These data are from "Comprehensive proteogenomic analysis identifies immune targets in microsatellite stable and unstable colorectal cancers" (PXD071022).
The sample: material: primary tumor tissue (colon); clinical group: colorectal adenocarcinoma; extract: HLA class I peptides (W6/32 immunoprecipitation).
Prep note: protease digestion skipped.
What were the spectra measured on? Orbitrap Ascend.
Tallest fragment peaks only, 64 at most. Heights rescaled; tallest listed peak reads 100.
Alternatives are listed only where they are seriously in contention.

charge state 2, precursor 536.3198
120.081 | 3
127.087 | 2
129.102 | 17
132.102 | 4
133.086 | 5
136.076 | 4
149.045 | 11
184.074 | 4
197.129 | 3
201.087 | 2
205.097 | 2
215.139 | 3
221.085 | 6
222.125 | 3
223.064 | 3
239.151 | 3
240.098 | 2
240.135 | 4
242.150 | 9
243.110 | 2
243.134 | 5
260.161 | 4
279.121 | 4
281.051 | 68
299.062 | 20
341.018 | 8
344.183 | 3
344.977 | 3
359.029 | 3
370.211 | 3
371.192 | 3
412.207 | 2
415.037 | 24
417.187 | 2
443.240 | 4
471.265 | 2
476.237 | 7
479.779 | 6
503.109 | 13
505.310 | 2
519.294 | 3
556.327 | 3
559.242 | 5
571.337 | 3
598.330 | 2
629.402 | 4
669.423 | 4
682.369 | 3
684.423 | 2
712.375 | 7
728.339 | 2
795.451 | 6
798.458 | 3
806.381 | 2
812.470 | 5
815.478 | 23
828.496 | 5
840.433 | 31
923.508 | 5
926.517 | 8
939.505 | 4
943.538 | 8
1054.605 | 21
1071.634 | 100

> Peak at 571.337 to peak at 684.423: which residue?
The spacing comes out at 113.086. That corresponds to leucine or isoleucine (L/I), residue mass 113.084.

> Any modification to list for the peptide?
None to report.

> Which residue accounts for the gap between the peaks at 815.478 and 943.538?
Between the peaks lies a gap of 128.060, matching glutamine (Q), for which the residue mass is 128.059.

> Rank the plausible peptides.
KQWKLQQI (0.99)

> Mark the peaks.
132.102 y1+, 239.151 b2-H2O+, 240.135 b2-NH3+, 242.150 y2-H2O+, 243.134 y2-NH3+, 260.161 y2+, 370.211 y3-H2O+, 371.192 y3-NH3+, 443.240 b3+, 571.337 b4+, 629.402 y5+, 684.423 b5+, 795.451 b6-NH3+, 798.458 y6-NH3+, 815.478 y6+, 923.508 b7-NH3+, 926.517 y7-NH3+, 943.538 y7+, 1071.634 prec+

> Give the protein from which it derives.
Protein rogdi homolog (ROGDI, Q9GZN7), residues 106 to 113.